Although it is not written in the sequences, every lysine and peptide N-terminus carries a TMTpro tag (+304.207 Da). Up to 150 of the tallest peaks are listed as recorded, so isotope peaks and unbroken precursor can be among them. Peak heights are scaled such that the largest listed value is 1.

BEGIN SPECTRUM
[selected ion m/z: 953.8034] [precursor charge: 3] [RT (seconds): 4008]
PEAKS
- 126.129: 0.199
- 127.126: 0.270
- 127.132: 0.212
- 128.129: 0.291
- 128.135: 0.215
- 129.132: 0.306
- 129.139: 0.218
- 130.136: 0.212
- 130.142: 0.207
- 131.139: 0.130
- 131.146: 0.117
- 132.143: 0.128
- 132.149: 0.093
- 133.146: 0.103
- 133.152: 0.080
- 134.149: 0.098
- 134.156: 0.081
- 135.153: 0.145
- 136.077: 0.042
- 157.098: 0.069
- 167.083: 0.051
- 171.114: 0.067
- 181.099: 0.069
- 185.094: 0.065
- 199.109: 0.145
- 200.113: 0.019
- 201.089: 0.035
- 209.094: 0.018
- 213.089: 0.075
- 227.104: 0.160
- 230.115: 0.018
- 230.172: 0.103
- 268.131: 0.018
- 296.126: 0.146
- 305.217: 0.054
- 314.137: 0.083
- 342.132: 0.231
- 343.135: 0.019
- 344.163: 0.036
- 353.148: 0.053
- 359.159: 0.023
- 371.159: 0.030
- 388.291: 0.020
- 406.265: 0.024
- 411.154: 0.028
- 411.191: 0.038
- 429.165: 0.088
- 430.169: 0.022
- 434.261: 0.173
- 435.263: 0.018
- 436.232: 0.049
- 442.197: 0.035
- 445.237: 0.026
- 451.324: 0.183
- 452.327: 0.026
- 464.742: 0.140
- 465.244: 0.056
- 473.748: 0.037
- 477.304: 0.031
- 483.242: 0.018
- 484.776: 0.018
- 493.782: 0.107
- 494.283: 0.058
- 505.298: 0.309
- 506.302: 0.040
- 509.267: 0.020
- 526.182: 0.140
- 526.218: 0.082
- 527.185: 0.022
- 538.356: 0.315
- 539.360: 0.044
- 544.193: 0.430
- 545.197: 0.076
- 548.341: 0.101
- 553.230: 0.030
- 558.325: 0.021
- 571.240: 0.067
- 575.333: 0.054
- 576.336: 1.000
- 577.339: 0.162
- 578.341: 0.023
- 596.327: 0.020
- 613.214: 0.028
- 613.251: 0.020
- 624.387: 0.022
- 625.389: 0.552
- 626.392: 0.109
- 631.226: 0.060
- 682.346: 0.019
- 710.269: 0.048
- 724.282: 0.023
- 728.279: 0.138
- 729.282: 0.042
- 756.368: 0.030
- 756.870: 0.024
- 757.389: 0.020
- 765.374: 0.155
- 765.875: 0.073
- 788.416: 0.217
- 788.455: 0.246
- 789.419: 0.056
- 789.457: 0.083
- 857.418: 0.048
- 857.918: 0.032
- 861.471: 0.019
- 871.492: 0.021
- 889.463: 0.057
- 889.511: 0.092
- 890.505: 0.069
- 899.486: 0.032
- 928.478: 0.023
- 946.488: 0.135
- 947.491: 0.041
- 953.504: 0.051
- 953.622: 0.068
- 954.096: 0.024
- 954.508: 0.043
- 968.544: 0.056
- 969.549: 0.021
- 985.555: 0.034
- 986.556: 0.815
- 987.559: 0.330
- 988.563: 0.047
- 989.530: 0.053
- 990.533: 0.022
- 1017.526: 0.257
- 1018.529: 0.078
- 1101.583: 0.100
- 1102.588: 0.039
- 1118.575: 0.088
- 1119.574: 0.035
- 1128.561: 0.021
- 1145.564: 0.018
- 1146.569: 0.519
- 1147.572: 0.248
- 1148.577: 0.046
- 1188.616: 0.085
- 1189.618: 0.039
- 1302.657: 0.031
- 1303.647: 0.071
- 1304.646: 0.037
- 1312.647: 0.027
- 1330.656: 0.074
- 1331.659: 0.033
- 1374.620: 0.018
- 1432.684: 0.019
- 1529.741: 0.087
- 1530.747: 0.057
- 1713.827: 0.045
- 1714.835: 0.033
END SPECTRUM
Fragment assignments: 451.324 y1, 538.356 y2, 625.389 y3, 788.455 y4, 986.556 y6, 493.782 y6++, 1101.583 y7, 1188.616 y8, 1303.647 y9, 1432.684 y10, 1529.741 y11, 765.374 y11++, 1713.827 y13, 857.418 y13++, 434.261 b1, 505.298 b2, 576.336 b3, 788.416 b5, 889.463 b6, 946.488 b7, 1017.526 b8, 1146.569 b9, 1330.656 b11, 871.492 y5-H2O, 968.544 y6-H2O, 484.776 y6-H2O++, 756.368 y11-H2O++, 558.325 b3-H2O, 928.478 b7-H2O, 1128.561 b9-H2O, 1312.647 b11-H2O, 406.265 a1, 477.304 a2, 548.341 a3, 861.471 a6, 989.530 a8, 1118.575 a9, 1302.657 a11, 157.098 PS-CO internal, 167.083 PS-H2O internal, 171.114 PT-CO internal, 181.099 PT-H2O internal, 185.094 PS internal, 199.109 PT internal, 201.089 AE internal, 209.094 EP-H2O internal, 213.089 PD internal, 227.104 EP internal, 230.115 TGA internal, 296.126 PDT-H2O internal, 314.137 PDT internal, 342.132 PED internal, 359.159 TGAE internal, 371.159 PDTG internal, 411.191 EPSP internal, 429.165 SPED internal, 442.197 PDTGA internal, 526.218 PSPED internal, 544.193 PEDSD internal, 571.240 PDTGAE internal, 613.251 PSPEDS internal, 136.077 immonium Y, 305.217 tag ion, 126.129 reporter, 127.126 reporter, 127.132 reporter, 128.129 reporter, 128.135 reporter, 129.132 reporter, 129.139 reporter, 130.136 reporter, 130.142 reporter, 131.139 reporter, 131.146 reporter, 132.143 reporter, 132.149 reporter, 133.146 reporter, 133.152 reporter, 134.149 reporter, 134.156 reporter, 135.153 reporter, 200.113 PT internal 13C, 343.135 PED internal 13C, 430.169 SPED internal 13C, 435.263 b1 13C, 452.327 y1 13C, 494.283 y6++ 13C, 506.302 b2 13C, 539.360 y2 13C, 545.197 PEDSD internal 13C, 577.339 b3 13C, 578.341 b3 13C2, 626.392 y3 13C, 756.870 y11-H2O++ 13C, 765.875 y11++ 13C, 789.419 b5 13C, 789.457 y4 13C, 857.918 y13++ 13C, 947.491 b7 13C, 969.549 y6-H2O 13C, 987.559 y6 13C, 988.563 y6 13C2, 990.533 a8 13C, 1018.529 b8 13C, 1102.588 y7 13C, 1119.574 a9 13C, 1147.572 b9 13C, 1148.577 b9 13C2, 1189.618 y8 13C, 1304.646 y9 13C, 1331.659 b11 13C, 1530.747 y11 13C, 1714.835 y13 13C
Peptide: EAAPDTGAEPSPEDSDPTYSSK (0.99)
Mods: only the fixed ones
Elemental formula: C109[13C]14H189N25[15N]4O48
Error: +10.2 ppm
Matched intensity: 89%
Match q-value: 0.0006
Species: Mus musculus
Measured neutral mass: 2858.388 Da
Order not fixed by the main ion series: P4-D5, P10-S11, P17-T18

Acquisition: The sample was taken from Mus musculus. Sample details: run type: fraction series; material: neocortex; fraction: basic pH fraction 20. The peptides result from digestion with trypsin. These are HCD spectra acquired on Orbitrap Exploris 480.